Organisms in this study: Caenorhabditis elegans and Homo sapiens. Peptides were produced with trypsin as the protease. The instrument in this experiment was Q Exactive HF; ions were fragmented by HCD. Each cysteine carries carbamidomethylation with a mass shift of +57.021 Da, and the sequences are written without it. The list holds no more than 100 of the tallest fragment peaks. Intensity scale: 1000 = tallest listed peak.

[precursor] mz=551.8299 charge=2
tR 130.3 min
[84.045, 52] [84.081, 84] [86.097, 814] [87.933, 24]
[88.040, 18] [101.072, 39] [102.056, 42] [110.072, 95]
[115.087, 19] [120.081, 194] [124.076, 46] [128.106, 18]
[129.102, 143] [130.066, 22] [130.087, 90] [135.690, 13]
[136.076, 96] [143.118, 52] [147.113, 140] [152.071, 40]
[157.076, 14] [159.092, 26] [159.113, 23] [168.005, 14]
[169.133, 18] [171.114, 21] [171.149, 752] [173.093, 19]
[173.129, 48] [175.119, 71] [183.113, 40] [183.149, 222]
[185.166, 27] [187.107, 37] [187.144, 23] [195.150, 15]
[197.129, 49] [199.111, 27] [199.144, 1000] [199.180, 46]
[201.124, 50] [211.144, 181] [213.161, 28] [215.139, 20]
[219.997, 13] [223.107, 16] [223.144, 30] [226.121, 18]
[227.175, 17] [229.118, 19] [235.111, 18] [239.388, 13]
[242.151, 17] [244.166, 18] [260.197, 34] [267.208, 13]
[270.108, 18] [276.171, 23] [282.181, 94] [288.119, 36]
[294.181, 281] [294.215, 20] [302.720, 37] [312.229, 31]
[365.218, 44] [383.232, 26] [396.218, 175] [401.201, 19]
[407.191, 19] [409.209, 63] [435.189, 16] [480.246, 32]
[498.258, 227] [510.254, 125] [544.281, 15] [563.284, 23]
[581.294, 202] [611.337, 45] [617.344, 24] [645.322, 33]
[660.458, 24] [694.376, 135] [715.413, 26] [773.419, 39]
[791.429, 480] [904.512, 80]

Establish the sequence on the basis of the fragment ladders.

From precursor m/z 551.8299 and charge 2+, the neutral mass comes to 1101.645 Da.

In the y series, reading runs from the C-terminus and begins at water plus a proton (19.018):
y1 147.113: +128.095 = K
y2 294.181: +147.068 = F
y3 409.209: +115.028 = D
y4 510.254: +101.045 = T
y5 581.294: +71.040 = A
y6 694.376: +113.082 = L/I
y7 791.429: +97.053 = P
y8 904.512: +113.083 = L/I
Subtract the last y ion from the whole peptide (MH+): 198.14 = a mass that would fit V + V

The b-ion series, read from the N-terminus, with a start of 1.007 (one proton):
b2 199.144: +198.137 = a mass that would fit V + V
b3 312.229: +113.085 = L/I

So far the sequence reads [198.137 Da]LPLATDFK, with masses in place of the unread parts. Read L as L or I.

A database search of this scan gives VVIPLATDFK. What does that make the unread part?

VV accounts for the 198.137 gap (calc. 198.137).
The whole peptide comes to 1101.643 Da, against 1101.645 measured.

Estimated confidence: firm
Peak labels: 84.081 [Imm-K-NH3], 86.097 [Imm-L/I], 88.040 [Imm-D], 120.081 [Imm-F], 129.102 [y1-H2O], 130.087 [y1-NH3], 147.113 [y1], 171.149 [a2], 173.093 [internal-AT], 183.149 [internal-IP-CO], 185.166 [internal-VI-CO], 199.144 [b2], 211.144 [internal-IP], 213.161 [internal-VI], 270.108 [internal-ATD-H2O], 276.171 [y2-H2O], 282.181 [internal-PLA], 288.119 [internal-ATD], 294.181 [y2], 294.215 [b3-H2O], 312.229 [b3], 396.218 [y7²⁺], 401.201 [internal-LATD], 409.209 [y3], 435.189 [internal-ATDF], 498.258 [internal-PLATD], 510.254 [y4], 563.284 [y5-H2O], 581.294 [y5], 645.322 [internal-PLATDF], 694.376 [y6], 773.419 [y7-H2O], 791.429 [y7], 904.512 [y8]